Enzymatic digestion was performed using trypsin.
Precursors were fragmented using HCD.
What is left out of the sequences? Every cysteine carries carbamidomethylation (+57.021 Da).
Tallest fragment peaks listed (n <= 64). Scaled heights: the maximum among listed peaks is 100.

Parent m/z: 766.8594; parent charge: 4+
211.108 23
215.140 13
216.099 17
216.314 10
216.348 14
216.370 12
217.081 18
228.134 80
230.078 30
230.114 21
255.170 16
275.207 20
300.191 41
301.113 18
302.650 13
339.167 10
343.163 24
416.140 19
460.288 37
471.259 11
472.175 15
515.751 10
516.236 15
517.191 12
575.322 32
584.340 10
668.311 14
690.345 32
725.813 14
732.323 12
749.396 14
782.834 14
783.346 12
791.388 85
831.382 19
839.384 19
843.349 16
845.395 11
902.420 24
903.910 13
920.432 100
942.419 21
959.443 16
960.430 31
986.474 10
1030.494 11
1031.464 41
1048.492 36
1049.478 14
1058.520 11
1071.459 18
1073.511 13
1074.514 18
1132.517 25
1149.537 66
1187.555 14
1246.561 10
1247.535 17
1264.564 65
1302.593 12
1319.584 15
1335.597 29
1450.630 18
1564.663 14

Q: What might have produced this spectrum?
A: SLVQSGDTEKNVELNDADTQETDDNAKK
Match confidence: 99%

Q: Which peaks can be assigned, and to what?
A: 216.10 int QS, 217.08 int DT, 228.13 int VQ, 230.08 int ND, 230.11 int TQ, 275.21 y2, 300.19 b3, 301.11 int NDA, 343.16 int NVE, 416.14 int NDAD, 460.29 y4, 471.26 int EKNV, 515.75 y9-H2O^2, 516.24 y9-NH3^2, 575.32 y5, 668.31 y12^2, 690.35 y6, 725.81 y13^2, 782.83 y14^2, 791.39 y7, 839.38 y15^2, 902.42 y8-H2O, 903.91 y16^2, 920.43 y8, 1030.49 y9-H2O, 1031.46 y9-NH3, 1048.49 y9, 1074.51 y19^2, 1132.52 y10-NH3, 1149.54 y10, 1246.56 y11-H2O, 1247.54 y11-NH3, 1264.56 y11, 1335.60 y12, 1450.63 y13, 1564.66 y14

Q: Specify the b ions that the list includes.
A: b3.

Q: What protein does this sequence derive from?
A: Oxalate:formate antiporter (A0A068Y8J1), residues 200 to 227.

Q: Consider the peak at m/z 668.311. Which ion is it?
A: Ion: y12^2. m/z: 668.311. Corresponds to the last 12 residues (ADTQETDDNAKK), charge 2+.

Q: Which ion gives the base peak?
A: m/z 920.432 is due to y8, that is, the last 8 residues (ETDDNAKK), charge 1+.